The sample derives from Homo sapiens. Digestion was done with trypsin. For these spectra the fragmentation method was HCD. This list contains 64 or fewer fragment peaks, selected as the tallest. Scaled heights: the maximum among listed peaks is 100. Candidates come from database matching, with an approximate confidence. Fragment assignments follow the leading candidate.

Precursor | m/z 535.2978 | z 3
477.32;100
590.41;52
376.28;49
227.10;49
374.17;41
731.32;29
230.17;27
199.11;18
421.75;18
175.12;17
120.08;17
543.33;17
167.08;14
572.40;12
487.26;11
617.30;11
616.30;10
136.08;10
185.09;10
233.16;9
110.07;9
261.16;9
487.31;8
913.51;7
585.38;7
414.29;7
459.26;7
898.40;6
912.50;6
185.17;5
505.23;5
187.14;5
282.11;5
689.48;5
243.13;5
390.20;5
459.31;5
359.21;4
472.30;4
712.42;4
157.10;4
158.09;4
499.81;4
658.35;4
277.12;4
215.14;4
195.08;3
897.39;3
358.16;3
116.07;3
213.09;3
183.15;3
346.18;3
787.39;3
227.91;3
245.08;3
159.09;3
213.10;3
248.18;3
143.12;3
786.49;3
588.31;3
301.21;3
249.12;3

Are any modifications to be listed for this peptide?
Yes, list a TMT 6/10/11-plex tag on K12.

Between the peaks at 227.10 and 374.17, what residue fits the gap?
The two peaks differ by 147.07; this matches phenylalanine (F), residue mass 147.07.

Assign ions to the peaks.
376.28 → y1
477.32 → y2
590.41 → y3
689.48 → y4
227.10 → b2
374.17 → b3
487.26 → b4
616.30 → b5
731.32 → b6
459.31 → y2-H2O
572.40 → y3-H2O
199.11 → a2
346.18 → a3
459.26 → a4
588.31 → a5
157.10 → int(PS-CO)
167.08 → int(PS-H2O)
185.09 → int(PS)
187.14 → int(LT-CO)
213.09 → int(DP)
215.14 → int(LT)
233.16 → int(FL-CO)
243.13 → int(LE)
245.08 → int(ED)
249.12 → int(EF-CO)
261.16 → int(FL)
277.12 → int(EF)
358.16 → int(LED)
390.20 → int(EFL)
505.23 → int(FLED)
120.08 → Imm-F
230.17 → whole tag

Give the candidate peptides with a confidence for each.
PEFLEDPSVLTK[TMT6plex]
Est. probability: 99%